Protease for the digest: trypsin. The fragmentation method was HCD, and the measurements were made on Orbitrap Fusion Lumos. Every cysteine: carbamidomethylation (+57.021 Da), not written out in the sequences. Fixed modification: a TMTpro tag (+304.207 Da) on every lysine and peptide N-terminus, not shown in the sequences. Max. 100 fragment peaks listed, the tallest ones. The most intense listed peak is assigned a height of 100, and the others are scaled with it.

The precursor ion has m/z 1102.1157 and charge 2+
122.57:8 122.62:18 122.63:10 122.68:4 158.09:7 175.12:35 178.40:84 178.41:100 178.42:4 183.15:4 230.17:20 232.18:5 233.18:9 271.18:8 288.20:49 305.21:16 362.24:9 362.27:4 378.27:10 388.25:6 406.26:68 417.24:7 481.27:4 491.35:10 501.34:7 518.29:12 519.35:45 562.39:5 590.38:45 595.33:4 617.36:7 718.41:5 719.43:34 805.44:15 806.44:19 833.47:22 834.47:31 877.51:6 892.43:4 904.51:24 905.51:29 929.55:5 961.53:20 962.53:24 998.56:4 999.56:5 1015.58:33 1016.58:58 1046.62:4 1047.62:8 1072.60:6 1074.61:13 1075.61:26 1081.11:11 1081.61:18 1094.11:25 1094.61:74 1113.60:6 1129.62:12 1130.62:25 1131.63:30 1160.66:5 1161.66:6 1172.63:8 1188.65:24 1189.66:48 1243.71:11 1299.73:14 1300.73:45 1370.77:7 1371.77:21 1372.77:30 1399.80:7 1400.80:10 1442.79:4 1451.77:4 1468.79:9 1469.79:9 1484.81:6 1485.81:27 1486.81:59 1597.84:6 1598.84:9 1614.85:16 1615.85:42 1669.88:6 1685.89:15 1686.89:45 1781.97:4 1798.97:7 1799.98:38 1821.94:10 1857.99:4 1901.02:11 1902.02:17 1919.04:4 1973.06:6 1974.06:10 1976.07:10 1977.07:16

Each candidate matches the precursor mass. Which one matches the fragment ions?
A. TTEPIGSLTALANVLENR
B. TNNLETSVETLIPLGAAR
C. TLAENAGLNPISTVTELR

Answer: C, TLAENAGLNPISTVTELR.

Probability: 99%
Interpreted peaks: 158.09 -> y1-NH3, 175.12 -> y1, 271.18 -> y2-NH3, 288.20 -> y2, 305.21 -> tag ion, 378.27 -> a1, 406.26 -> b1, 417.24 -> y3, 491.35 -> a2, 501.34 -> b2-H2O, 518.29 -> y4, 519.35 -> b2, 562.39 -> a3, 590.38 -> b3, 617.36 -> y5, 718.41 -> y6, 719.43 -> b4, 805.44 -> y7, 833.47 -> b5, 904.51 -> b6, 961.53 -> b7, 962.53 -> b7 M+1, 1015.58 -> y9, 1046.62 -> a8, 1074.61 -> b8, 1129.62 -> y10, 1160.66 -> a9, 1161.66 -> a9 M+1, 1188.65 -> b9, 1299.73 -> y12, 1370.77 -> y13, 1468.79 -> b12-NH3, 1469.79 -> b12-NH3 M+1, 1484.81 -> y14, 1485.81 -> b12